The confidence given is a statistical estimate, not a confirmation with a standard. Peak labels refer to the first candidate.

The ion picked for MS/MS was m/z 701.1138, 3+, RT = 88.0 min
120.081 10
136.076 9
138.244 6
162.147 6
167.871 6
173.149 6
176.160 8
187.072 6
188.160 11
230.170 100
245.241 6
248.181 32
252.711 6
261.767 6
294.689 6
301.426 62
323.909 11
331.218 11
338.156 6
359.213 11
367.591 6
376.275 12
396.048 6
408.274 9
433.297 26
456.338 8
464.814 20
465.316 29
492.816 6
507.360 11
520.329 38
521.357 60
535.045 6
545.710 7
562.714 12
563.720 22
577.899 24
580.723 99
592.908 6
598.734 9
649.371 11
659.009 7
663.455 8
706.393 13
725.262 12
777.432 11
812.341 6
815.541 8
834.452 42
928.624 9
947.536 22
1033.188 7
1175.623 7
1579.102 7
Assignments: cleaved tag (230.170); a1 (331.218); b1 (359.213); y1 (376.275); b3^2+ (408.274); y2 (433.297); b4^2+ (464.814); y3 (520.329); b5^2+ (521.357); b6^2+ (577.899); y4 (649.371); y5 (706.393); y6 (777.432); b3 (815.541); y7 (834.452); b4 (928.624); y8 (947.536)
First choice: [+229.1629]-EVK[+229.1629]LLLLGAGESGK[+229.1629] 0.99
Chemical formula: C87[13C]12H172N19[15N]3O26
Precursor mass error: +3.3 ppm
Intensity explained: 47%
Bond coverage: 12 of 13
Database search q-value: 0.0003
Precursor neutral mass: 2100.320 Da
Order taken from the database: V2-K3

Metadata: The sample material stems from Mus musculus. Experimental condition: run type: fraction series; material: hippocampus; time: 12 months of age; extract: RIPA-insoluble fraction (8 M urea, 2% SDS); tmt mix: wild type and N40K transgenic; fraction: 34. Protease: trypsin. Recorded with HCD fragmentation (instrument: Q Exactive HF).